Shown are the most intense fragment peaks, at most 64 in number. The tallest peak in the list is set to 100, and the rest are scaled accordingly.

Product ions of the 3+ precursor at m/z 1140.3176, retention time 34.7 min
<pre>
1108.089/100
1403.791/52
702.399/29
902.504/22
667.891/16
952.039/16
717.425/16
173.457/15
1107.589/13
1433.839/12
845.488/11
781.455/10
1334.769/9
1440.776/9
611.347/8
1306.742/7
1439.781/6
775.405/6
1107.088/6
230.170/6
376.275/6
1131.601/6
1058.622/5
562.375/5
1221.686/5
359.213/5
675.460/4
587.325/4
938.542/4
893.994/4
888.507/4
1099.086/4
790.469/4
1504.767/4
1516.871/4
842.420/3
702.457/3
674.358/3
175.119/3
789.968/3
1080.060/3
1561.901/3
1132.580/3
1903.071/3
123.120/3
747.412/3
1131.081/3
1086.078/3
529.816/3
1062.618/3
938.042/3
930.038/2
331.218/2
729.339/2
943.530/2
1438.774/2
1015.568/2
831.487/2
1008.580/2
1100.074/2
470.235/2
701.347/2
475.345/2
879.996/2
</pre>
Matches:
1. (+229.16)-K(+229.16)DQVEYLVQQNVIPPFC(+57.02)NLLSVK(+229.16) [99%]
Modified residues: a TMT 6/10/11-plex tag on the N-terminus, a TMT 6/10/11-plex tag on K1, carbamidomethylation on C17 and a TMT 6/10/11-plex tag on K23; Formula: C148[13C]12H259N34[15N]3O42S; Theoretical neutral mass: 3417.9303 Da; Precursor error: +0.2 ppm; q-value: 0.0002; Protein: Importin subunit alpha-4 (KPNA3, O00505); Organism: Homo sapiens; Precursor neutral mass: 3417.931 Da
Peak assignments:
<pre>
1108.089/100 none
1403.791/52 y10+
702.399/29 y10++
902.504/22 b11++
667.891/16 b7++
952.039/16 b12++
717.425/16 b8++
173.457/15 none
1107.589/13 none
1433.839/12 b8+
845.488/11 b10++
781.455/10 b9++
1334.769/9 b7+
1440.776/9 none
611.347/8 b6++
1306.742/7 y9+
1439.781/6 none
775.405/6 none
1107.088/6 none
230.170/6 intact tag
376.275/6 y1+
1131.601/6 none
1058.622/5 b5+
562.375/5 y3+
1221.686/5 b6+
359.213/5 none
675.460/4 y4+
587.325/4 none
938.542/4 none
893.994/4 b11-NH3++
888.507/4 none
1099.086/4 none
790.469/4 none
1504.767/4 none
1516.871/4 y11+
842.420/3 none
702.457/3 b2+
674.358/3 none
175.119/3 none
789.968/3 none
1080.060/3 none
1561.901/3 b9+
1132.580/3 none
1903.071/3 b12+
123.120/3 none
747.412/3 none
1131.081/3 none
1086.078/3 none
529.816/3 b5++
1062.618/3 y7+
938.042/3 none
930.038/2 none
331.218/2 none
729.339/2 internal PPFC(+57.02)NL
943.530/2 b12-NH3++
1438.774/2 none
1015.568/2 none
831.487/2 none
1008.580/2 b13++
1100.074/2 none
470.235/2 internal VQQN
701.347/2 none
475.345/2 y2+
879.996/2 none
</pre>
Probably co-isolated: (+229.16)-EVESTPM(+15.99)IMENIQELIR, 2+, precursor 1139.09. Ions: 175.119 -> y1+, 587.325 -> b3+, 674.358 -> b4+, 775.405 -> b5+, 1132.580 -> b8+

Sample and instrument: Sampled organism(s): Homo sapiens. Sample conditions: material: sperm from semen; clinical group: normal. Proteins were cut into peptides with trypsin. The instrument in this experiment was Orbitrap Fusion; ions were fragmented by HCD.